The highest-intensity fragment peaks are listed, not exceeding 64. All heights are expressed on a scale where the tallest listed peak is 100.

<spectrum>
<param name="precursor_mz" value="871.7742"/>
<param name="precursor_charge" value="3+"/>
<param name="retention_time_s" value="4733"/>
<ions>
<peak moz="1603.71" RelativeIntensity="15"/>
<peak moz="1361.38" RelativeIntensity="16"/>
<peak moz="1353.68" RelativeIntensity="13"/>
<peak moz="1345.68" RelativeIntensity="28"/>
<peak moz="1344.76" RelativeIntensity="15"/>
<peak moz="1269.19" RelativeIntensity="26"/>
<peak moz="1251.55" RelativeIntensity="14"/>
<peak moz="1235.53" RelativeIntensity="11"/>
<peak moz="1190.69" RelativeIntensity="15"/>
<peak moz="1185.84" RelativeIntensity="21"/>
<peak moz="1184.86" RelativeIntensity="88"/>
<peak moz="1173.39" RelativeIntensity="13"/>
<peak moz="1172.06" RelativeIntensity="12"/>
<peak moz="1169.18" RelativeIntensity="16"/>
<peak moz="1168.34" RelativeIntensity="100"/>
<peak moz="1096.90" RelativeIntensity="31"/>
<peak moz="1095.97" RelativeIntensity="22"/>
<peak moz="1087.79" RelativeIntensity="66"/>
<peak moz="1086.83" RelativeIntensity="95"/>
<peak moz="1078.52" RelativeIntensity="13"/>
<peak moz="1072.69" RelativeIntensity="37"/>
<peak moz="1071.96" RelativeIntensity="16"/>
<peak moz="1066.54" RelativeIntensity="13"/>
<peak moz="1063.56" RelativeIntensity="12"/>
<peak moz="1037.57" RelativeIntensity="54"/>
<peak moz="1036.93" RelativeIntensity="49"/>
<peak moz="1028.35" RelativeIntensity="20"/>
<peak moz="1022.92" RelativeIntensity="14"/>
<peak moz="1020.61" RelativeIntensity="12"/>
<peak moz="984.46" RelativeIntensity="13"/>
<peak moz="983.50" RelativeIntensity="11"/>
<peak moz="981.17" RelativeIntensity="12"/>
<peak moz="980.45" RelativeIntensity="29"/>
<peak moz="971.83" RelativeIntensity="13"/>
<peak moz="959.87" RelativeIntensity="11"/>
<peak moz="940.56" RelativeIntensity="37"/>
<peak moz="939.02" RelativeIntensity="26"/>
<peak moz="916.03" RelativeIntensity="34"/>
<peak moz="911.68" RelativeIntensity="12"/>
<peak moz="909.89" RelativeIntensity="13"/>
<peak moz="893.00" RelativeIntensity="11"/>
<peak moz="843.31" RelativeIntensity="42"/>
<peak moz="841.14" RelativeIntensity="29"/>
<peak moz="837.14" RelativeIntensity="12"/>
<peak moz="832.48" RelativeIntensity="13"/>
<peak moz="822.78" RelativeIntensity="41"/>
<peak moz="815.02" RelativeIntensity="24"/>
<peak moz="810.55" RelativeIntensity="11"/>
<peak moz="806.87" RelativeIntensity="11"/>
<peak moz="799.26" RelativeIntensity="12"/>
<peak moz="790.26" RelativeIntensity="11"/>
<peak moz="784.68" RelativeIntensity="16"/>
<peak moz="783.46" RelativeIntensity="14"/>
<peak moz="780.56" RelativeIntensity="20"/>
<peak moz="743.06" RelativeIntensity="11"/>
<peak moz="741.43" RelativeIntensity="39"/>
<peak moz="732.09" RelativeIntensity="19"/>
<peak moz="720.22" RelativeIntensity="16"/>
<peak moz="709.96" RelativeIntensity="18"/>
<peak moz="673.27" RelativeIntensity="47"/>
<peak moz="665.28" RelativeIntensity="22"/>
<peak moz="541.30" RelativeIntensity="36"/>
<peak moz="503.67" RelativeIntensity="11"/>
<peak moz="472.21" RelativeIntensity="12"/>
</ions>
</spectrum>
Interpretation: (fo)-HLYVLEFSDHPGIHEPLEPEVK, probability 80%; else something else, probability 20%
Measured neutral mass: 2612.301 Da
Fragment matches: y20 2+ = 1168.34; y19 2+ = 1086.83; b20 2+ = 1184.86; y18 2+ = 1036.93; y12 2+ = 673.27; y13 2+ = 741.43; y8 = 940.56; b4 = 541.30; y16 2+ = 916.03; y17 2+ = 980.45; b18 2+ = 1071.96; y12 = 1344.76; y10 = 1190.69; b6 = 783.46; b10-H2O = 1251.55; y4 = 472.21; y14 2+ = 799.26; b15-H2O 2+ = 893.00

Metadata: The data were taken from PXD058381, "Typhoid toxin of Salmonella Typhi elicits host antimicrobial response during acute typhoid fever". The origin of the sample is Homo sapiens. The sample: material: blood plasma, immunodepleted of 14 abundant proteins. The proteins underwent trypsin digestion. Data were collected with CID fragmentation on LTQ Orbitrap Elite. Fragment masses are of low resolution, good to about 0.5 m/z.